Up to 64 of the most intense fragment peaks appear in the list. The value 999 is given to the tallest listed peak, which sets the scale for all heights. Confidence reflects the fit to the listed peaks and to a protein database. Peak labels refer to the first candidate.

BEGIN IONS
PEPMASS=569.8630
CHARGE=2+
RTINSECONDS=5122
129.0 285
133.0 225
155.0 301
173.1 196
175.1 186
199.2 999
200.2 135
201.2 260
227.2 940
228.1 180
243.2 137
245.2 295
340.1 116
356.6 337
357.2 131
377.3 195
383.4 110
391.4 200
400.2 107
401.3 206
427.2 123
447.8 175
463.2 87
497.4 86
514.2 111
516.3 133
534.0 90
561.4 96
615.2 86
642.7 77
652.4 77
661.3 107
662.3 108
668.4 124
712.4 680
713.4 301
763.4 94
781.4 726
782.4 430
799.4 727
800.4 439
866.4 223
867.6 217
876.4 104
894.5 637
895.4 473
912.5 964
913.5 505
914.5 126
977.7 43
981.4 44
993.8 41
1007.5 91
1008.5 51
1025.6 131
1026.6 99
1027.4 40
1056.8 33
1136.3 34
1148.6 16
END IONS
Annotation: 199.2 a2, 912.5 y8, 227.2 b2, 799.4 y7, 712.4 y6, 913.5 y8 13C, 800.4 y7 13C, 356.6 y6²⁺, 713.4 y6 13C, 401.3 y3, 175.1 y1, 447.8 y8-H2O²⁺, 516.3 y4, 1025.6 y9, 427.2 b4, 340.1 b3, 400.2 y7²⁺, 1026.6 y9 13C, 615.2 y5
Peptide call: ILLSPVDILR, probability 0.99
Chemical formula: C53H95N13O14 | Calculated monoisotopic mass: 1137.7121 Da | Mass error: -0.6 ppm | Intensity explained: 51% | Cleavages seen: 8 of 9 | Residues the ladder does not order: none

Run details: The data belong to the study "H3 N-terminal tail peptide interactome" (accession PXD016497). The specimen is from Xenopus laevis. Sample details: material: egg extract; extract: biotinylated H3.3 N-terminal tail peptide pull-down, streptavidin beads. Proteins were cut into peptides with trypsin. How were the spectra acquired? On Orbitrap Fusion, using HCD. Low-resolution MS/MS; allow 0.5 m/z on fragment masses.